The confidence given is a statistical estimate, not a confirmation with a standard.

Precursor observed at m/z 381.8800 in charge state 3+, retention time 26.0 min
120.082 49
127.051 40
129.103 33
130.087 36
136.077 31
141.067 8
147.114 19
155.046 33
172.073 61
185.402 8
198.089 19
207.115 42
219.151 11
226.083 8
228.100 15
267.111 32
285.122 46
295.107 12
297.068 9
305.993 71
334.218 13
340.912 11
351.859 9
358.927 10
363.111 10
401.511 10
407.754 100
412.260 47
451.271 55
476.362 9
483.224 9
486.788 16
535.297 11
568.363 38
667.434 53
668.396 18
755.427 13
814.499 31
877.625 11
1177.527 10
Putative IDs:
#1 GNASFVRPPAK | very likely, 90%
Elemental formula: C51H82N16O14; Matched intensity: 56%; Species: Homo sapiens; Observed mass: 1142.618 Da; Stretches of unproven order: G1-N2, P8-A10
Ions assigned: 407.754 (y7 2+) | 172.073 (b2) | 451.271 (y8 2+) | 667.434 (y6) | 120.082 (imm. F) | 412.260 (y4) | 568.363 (y5) | 130.087 (y1-NH3) | 155.046 (b2-NH3) | 129.103 (y1-H2O) | 814.499 (y7) | 147.114 (y1) | 486.788 (y9 2+) | 334.218 (y6 2+) | 535.297 (y10-NH3 2+) | 226.083 (b3-NH3)

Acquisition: This one is from Homo sapiens. The protease used was trypsin. Note that fragmentation was by HCD.